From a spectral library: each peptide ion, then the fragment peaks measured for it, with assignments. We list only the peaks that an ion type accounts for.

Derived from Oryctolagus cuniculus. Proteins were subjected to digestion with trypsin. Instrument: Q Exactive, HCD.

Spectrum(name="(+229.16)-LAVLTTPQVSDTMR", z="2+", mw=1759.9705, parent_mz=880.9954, masses=[175.12,230.17,315.26,343.25,407.21,414.29,504.23,513.36,933.44,1135.53,1347.69], heights=[30,100,37,69,69,90,24,83,26,42,24], annotation=["y1","intact tag","a1","b1","y3","b2","y4-H2O","b3","y8","y10","y12"])
Reliability: 99%